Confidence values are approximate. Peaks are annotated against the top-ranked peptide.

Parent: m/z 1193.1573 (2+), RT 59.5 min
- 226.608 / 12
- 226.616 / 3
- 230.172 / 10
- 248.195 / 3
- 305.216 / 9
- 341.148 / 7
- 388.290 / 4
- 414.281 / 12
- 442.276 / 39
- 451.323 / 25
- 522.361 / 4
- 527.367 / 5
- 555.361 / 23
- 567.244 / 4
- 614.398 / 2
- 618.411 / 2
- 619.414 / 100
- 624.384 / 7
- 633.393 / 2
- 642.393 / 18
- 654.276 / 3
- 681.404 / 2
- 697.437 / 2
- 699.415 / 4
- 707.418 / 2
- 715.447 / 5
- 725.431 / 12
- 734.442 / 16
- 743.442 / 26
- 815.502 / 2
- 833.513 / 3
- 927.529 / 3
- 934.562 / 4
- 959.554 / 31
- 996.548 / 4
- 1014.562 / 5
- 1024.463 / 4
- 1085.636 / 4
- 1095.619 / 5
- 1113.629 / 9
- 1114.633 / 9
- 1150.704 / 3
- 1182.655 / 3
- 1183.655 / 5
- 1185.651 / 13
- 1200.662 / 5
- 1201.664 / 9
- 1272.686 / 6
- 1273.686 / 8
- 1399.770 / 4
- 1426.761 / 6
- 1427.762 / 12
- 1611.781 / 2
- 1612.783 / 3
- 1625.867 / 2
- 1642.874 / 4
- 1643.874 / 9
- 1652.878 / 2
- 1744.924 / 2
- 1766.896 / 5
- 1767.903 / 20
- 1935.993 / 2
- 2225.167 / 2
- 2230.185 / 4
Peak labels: {"intact tag": 305.216, "internal PQD": 341.148, "a1": 414.281, "b1": 442.276, "y1": 451.323, "y2": 522.361, "a2": 527.367, "b2": 555.361, "internal PEPQD": 567.244, "a3": 614.398, "y3": 619.414, "b3-H2O": 624.384, "b3": 642.393, "a4": 715.447, "b4-H2O": 725.431, "y4": 734.442, "b4": 743.442, "b6": 927.529, "y6": 959.554, "b7-H2O": 996.548, "b7": 1014.562, "a8": 1085.636, "b8-H2O": 1095.619, "b8": 1113.629, "b8 13C": 1114.633, "b9-H2O": 1182.655, "y8": 1185.651, "b9": 1200.662, "y9": 1272.686, "y9 13C": 1273.686, "b11": 1426.761, "y13": 1642.874, "b14": 1766.896}
First choice: (+304.21)-HLSTPSSVSPEPQDPAK(+304.21) [0.99]
Formula: C92[13C]14H171N23[15N]4O34
Calculated monoisotopic mass: 2384.2833 Da
Mass error: +7.0 ppm
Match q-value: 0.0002
Taxon: Mus musculus
Neutral mass: 2384.300 Da

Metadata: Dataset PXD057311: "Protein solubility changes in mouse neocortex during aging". Sample origin: Mus musculus. Protease: trypsin. Mass spectrometer Orbitrap Exploris 480, fragmentation HCD.